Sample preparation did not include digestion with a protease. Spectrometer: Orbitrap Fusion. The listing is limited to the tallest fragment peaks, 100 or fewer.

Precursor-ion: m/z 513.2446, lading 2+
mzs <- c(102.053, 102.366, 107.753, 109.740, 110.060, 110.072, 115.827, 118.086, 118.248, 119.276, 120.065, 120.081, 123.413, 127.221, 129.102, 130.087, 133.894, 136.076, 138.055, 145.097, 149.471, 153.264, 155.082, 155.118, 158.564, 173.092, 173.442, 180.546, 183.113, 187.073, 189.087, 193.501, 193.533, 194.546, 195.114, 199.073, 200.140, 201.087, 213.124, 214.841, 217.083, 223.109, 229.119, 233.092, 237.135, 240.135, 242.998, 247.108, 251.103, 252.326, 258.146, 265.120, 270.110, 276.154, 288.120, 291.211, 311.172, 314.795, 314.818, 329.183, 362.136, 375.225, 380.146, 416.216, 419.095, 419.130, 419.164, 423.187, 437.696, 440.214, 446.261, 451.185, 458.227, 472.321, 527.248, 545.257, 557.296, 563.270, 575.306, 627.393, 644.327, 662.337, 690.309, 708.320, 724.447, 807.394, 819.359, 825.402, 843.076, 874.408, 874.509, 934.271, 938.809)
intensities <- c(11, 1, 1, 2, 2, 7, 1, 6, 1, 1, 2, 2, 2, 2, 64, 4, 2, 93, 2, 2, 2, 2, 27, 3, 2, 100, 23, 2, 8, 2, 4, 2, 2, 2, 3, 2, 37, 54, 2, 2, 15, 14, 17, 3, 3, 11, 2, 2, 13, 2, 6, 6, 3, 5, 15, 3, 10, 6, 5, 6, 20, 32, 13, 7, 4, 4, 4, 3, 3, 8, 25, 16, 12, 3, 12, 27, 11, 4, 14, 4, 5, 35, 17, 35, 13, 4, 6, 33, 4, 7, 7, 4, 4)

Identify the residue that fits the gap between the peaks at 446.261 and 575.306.
The gap amounts to 129.045; the matching residue is glutamate (E) at residue mass 129.043.

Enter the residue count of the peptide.
Its length is 9 residues.

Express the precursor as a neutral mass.
It comes to 1024.475 Da, via (m/z − 1.00728) × 2.

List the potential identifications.
AEYSEAKEV
Probability: 99%

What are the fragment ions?
* 173.092 = a2
* 136.076 = Y immonium
* 201.087 = b2
* 200.140 = internal AK
* 662.337 = y6
* 825.402 = y7
* 375.225 = y3
* 446.261 = y4
* 362.136 = internal EYS-H2O
* 229.119 = y2-H2O
* 451.185 = b4
* 288.120 = internal SEA
* 217.083 = internal SE
* 575.306 = y5
* 223.109 = internal YS-CO
* 380.146 = internal EYS
* 251.103 = internal YS
* 458.227 = internal EAKE
* 557.296 = y5-H2O
* 240.135 = internal KE-H2O
* 311.172 = internal EAK-H2O
* 416.216 = internal SEAK
* 329.183 = internal EAK
* 118.086 = y1
* 258.146 = internal KE
* 644.327 = y6-H2O
* 189.087 = internal SE-CO
* 807.394 = y7-H2O
* 423.187 = a4
* 233.092 = internal YS-H2O
* 270.110 = internal SEA-H2O
* 199.073 = internal SE-H2O

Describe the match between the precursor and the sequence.
The theoretical value, m/z 513.2429, yields a relative error of +3.3 ppm.

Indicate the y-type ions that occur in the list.
y1, y3, y4, y5, y6 and y7.

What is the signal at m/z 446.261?
m/z 446.261 is y4: the last 4 residues (AKEV), charge 1+.